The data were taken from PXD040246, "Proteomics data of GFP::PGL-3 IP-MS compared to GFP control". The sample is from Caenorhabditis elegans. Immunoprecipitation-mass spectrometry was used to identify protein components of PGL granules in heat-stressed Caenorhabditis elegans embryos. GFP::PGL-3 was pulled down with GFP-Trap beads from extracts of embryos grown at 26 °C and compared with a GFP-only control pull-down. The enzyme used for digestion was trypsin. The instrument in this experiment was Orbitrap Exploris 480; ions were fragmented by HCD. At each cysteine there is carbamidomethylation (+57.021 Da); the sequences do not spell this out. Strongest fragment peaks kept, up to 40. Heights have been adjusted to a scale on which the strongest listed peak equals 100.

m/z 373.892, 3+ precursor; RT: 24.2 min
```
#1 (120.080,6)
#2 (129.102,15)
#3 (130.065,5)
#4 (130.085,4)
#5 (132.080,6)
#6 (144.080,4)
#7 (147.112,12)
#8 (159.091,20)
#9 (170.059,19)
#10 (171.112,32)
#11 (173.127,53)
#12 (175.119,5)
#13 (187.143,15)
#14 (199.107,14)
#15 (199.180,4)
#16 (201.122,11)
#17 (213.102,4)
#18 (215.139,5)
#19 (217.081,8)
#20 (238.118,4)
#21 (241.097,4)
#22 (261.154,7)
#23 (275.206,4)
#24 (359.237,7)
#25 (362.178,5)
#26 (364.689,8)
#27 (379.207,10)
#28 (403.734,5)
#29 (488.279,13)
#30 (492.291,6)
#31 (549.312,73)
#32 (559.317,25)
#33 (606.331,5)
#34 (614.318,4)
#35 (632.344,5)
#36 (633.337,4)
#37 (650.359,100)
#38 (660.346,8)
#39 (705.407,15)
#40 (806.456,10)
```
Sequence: SLLTSETLKK [very strong]
PTMs: none | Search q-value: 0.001 | Protein's organism: Caenorhabditis elegans | Residues whose order the peaks leave open: S1-L2, S5-L8
Fragment assignments:
- 147.112: y1
- 275.206: y2
- 705.407: y6
- 806.456: y7
- 403.734: y7(2+)
- 201.122: b2
- 129.102: y1-H2O
- 130.085: y1-NH3
- 173.127: a2